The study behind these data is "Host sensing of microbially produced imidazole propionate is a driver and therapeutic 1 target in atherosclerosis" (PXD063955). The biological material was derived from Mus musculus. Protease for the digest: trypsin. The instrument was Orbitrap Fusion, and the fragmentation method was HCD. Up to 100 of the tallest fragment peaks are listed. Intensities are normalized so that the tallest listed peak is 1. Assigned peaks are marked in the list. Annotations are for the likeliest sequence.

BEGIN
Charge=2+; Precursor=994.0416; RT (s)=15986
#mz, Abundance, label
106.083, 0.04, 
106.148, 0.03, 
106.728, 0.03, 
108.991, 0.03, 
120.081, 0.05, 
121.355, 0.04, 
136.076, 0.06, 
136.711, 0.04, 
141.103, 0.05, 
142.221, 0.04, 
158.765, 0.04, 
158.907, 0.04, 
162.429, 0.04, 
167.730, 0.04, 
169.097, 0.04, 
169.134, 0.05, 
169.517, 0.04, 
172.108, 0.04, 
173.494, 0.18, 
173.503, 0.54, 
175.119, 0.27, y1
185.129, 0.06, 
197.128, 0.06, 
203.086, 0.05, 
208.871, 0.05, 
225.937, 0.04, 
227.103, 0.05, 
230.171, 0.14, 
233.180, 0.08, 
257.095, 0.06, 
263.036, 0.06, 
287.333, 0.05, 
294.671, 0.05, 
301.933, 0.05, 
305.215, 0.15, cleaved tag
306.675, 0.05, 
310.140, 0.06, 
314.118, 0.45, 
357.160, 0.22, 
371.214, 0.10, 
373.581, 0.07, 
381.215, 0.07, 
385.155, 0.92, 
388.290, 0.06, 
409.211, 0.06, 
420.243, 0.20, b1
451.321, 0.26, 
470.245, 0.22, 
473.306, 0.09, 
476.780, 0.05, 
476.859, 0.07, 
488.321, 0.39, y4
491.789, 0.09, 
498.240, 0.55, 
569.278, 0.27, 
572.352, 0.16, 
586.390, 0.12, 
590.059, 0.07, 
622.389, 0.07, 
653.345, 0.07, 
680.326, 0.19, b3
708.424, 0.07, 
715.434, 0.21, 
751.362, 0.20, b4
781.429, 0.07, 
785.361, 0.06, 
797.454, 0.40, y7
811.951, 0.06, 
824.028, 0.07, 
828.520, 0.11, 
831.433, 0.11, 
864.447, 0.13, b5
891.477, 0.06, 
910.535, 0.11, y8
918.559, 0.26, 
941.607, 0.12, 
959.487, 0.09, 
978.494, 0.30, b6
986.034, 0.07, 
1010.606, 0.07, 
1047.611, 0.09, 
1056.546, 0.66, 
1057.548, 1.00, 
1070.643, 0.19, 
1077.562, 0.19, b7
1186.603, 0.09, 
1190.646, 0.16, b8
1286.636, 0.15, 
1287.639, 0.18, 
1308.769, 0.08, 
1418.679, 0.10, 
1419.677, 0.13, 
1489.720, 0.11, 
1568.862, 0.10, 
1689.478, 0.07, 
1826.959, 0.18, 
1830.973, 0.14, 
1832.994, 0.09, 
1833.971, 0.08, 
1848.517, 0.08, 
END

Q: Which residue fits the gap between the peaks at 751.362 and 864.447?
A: Gap 113.085: leucine or isoleucine (L/I), residue mass 113.084.

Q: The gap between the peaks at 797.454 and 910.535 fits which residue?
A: The gap equals 113.081 and corresponds to leucine or isoleucine (L/I), which has a residue mass of 113.084.

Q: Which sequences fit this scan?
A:
1) (tmtpro)-DMEALNVLPPDVLTR [90%]